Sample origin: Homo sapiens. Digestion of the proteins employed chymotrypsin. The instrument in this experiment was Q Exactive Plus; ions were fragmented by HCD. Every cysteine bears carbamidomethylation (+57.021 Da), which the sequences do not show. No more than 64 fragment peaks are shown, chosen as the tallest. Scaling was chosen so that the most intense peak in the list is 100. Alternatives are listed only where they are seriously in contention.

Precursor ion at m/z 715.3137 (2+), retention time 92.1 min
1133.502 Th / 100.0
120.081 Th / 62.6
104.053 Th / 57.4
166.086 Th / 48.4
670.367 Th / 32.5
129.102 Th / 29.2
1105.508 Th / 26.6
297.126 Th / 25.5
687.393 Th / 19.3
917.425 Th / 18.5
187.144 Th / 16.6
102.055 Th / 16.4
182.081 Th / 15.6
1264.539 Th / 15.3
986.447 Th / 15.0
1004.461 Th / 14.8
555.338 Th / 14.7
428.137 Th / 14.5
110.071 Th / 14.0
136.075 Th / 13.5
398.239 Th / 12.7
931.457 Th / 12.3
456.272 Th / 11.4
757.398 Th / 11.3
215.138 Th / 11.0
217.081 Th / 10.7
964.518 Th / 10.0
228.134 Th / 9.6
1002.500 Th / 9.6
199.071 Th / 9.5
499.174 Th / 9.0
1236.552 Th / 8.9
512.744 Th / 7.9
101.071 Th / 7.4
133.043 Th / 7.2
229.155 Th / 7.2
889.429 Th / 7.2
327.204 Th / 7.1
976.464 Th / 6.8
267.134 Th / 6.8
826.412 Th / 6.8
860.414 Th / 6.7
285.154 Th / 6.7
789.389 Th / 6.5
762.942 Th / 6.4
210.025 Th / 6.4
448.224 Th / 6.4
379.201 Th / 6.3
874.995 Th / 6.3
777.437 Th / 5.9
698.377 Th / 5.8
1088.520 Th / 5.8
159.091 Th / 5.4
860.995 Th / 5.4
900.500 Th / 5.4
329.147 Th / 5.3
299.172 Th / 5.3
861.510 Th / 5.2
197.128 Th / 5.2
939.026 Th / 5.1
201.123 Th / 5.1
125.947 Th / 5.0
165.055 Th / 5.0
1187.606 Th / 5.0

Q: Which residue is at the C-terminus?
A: Phenylalanine, i.e. F.

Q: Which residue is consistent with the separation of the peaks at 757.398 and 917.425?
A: Observed 160.027, residue mass 160.031, matched to cysteine (C) with carbamidomethylation.

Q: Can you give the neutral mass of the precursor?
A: 1428.613 Da, which is the difference m/z − 1.00728 multiplied by 2.

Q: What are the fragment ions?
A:
166.086 → y1 +F
297.126 → y2 +M
456.272 → b3 +RLW
555.338 → b4 +V
670.367 → b5 +D
757.398 → b6 +S
379.201 → b6 2+
917.425 → b7 +C
1004.461 → b8 +S
1133.502 → b9 +E
1264.539 → b10 +M
986.447 → b8-H2O
889.429 → a7
976.464 → a8
1105.508 → a9
1236.552 → a10
199.071 → internal-SE-H2O
217.081 → internal-SE
102.055 → immonium E
104.053 → immonium M
120.081 → immonium F
133.043 → immonium C(cam)
159.091 → immonium W

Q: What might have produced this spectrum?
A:
1) RLWVDSCSEMF (0.99)

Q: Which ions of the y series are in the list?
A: y1 and y2.

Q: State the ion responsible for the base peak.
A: The ion observed at m/z 1133.502 is b9. It represents the first 9 residues (RLWVDSCSE), charge 1+.